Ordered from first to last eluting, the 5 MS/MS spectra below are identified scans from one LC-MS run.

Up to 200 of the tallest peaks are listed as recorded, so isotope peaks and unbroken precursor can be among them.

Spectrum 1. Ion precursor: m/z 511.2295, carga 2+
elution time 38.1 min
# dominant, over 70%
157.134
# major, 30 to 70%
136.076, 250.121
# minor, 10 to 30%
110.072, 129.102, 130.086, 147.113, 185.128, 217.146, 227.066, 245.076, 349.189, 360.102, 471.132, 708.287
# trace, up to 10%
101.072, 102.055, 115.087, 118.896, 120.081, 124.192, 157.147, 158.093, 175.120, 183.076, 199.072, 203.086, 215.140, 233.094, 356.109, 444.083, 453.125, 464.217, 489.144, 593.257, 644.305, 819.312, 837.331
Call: ALEDEDVCK
Estimated confidence: 0.90
Peak annotations: {"102.055": "Imm-E", "129.102": "y1-H2O", "130.086": "y1-NH3", "147.113": "y1", "157.134": "a2", "185.128": "b2", "203.086": "internal VC", "227.066": "internal ED-H2O", "233.094": "y2-NH3", "245.076": "internal ED", "250.121": "y2", "349.189": "y3", "360.102": "internal DED", "464.217": "y4", "489.144": "internal EDED", "593.257": "y5", "708.287": "y6", "819.312": "y7-H2O", "837.331": "y7"}

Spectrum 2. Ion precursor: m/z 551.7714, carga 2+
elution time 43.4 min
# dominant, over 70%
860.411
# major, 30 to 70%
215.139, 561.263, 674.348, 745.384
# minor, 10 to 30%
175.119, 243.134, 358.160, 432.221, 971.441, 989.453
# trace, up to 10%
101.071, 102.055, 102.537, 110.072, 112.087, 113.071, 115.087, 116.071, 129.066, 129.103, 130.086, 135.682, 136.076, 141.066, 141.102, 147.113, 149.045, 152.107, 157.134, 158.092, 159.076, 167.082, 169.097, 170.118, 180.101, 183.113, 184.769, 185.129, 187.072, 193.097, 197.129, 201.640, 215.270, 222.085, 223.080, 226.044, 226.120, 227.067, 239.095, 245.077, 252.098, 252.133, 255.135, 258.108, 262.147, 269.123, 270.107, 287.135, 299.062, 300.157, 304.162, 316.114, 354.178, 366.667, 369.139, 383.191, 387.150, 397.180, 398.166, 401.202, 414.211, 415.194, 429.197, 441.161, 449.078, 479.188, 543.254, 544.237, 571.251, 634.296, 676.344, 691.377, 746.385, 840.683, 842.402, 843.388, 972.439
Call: LEDALEQER
Estimated confidence: 0.99
Chemical formula: C45H75N13O19; Calculated monoisotopic mass: 1101.5302 Da
Peak annotations: {"101.071": "Imm-Q", "102.055": "Imm-E", "112.087": "Imm-R-NH3", "157.134": "internal AL-CO", "158.092": "y1-NH3", "159.076": "internal DA-CO", "175.119": "y1", "185.129": "internal AL", "187.072": "internal DA", "215.139": "a2", "227.067": "internal ED-H2O", "243.134": "b2", "245.077": "internal ED", "258.108": "internal EQ", "287.135": "y2-NH3", "300.157": "internal DAL", "304.162": "y2", "316.114": "internal EDA", "358.160": "b3", "369.139": "internal EQE-H2O", "387.150": "internal EQE", "401.202": "a4", "414.211": "y3-H2O", "415.194": "y3-NH3", "429.197": "b4", "432.221": "y3", "543.254": "prec-NH3++", "544.237": "y4-NH3", "561.263": "y4", "674.348": "y5", "745.384": "y6", "746.385": "y6 isotope", "842.402": "y7-H2O", "843.388": "y7-NH3", "860.411": "y7", "971.441": "y8-H2O", "972.439": "y8-H2O isotope", "989.453": "y8"}

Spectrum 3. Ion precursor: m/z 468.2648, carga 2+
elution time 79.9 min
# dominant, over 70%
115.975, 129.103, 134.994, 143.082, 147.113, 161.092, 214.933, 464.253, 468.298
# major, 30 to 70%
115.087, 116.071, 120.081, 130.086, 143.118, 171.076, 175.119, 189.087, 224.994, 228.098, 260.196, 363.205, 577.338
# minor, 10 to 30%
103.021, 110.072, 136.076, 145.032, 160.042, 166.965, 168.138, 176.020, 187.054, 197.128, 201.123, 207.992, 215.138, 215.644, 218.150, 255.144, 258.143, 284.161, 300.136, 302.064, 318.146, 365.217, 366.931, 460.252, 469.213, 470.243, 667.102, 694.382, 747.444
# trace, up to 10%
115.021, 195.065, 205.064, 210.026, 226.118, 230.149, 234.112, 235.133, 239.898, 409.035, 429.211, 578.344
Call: TSGLITCLK
Estimated confidence: 0.90
Peak annotations: {"129.103": "y1-H2O", "130.086": "y1-NH3", "147.113": "y1", "161.092": "a2", "171.076": "b2-H2O", "189.087": "b2", "228.098": "b3-H2O", "258.143": "internal SGL", "260.196": "y2", "300.136": "internal ITC-H2O", "318.146": "internal ITC", "363.205": "y3", "365.217": "y7-H2O++", "464.253": "y4", "577.338": "y5", "578.344": "y5 isotope", "747.444": "y7"}

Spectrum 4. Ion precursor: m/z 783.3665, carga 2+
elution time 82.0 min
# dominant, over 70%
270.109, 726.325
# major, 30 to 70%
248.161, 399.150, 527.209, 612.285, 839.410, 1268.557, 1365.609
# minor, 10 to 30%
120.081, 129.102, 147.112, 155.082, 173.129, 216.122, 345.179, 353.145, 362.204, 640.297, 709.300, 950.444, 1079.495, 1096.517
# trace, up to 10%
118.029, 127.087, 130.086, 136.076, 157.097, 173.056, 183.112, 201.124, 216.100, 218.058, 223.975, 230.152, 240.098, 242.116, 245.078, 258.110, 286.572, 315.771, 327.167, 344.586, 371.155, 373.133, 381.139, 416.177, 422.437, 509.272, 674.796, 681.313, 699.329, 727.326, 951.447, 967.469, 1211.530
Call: LSPGDEQINCFNTK
Estimated confidence: 0.90
Peak annotations: {"120.081": "Imm-F", "127.087": "internal PG-CO", "129.102": "y1-H2O", "130.086": "y1-NH3", "147.112": "y1", "155.082": "internal PG", "173.056": "internal GD", "173.129": "a2", "183.112": "b2-H2O", "201.124": "b2", "216.100": "internal NT", "218.058": "internal NC", "230.152": "y2-H2O", "240.098": "internal EQ-H2O", "242.116": "internal SPG", "245.078": "internal DE", "248.161": "y2", "258.110": "internal EQ", "270.109": "internal PGD", "345.179": "y3-NH3", "362.204": "y3", "373.133": "internal DEQ", "399.150": "internal PGDE", "509.272": "y4", "527.209": "internal PGDEQ", "612.285": "y5", "640.297": "internal PGDEQI", "674.796": "y12-NH3++", "709.300": "y6-NH3", "726.325": "y6", "727.326": "y6 isotope", "839.410": "y7", "950.444": "y8-NH3", "951.447": "y8-NH3 isotope", "967.469": "y8", "1096.517": "y9", "1211.530": "y10", "1268.557": "y11", "1365.609": "y12"}

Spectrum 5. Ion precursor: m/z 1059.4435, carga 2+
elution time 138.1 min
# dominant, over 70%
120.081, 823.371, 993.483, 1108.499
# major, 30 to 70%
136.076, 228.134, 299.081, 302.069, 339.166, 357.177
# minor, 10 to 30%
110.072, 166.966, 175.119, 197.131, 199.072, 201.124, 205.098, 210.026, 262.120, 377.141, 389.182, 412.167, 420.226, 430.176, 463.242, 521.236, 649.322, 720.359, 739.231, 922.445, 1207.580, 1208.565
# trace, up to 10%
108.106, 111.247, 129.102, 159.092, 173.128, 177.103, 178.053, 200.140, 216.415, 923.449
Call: DGFGASGSCEVDAVCATQSGTR
Estimated confidence: 0.90
Peak annotations: {"120.081": "Imm-F", "175.119": "y1", "177.103": "internal GF-CO", "205.098": "internal GF", "262.120": "internal GFG", "377.141": "b4", "420.226": "y4", "430.176": "b5-H2O", "649.322": "y6", "720.359": "y7", "823.371": "y8", "922.445": "y9", "923.449": "y9 isotope", "993.483": "y10", "1108.499": "y11", "1207.580": "y12"}

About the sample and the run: Peptides were generated by digestion with trypsin. These spectra were measured on Q Exactive HF.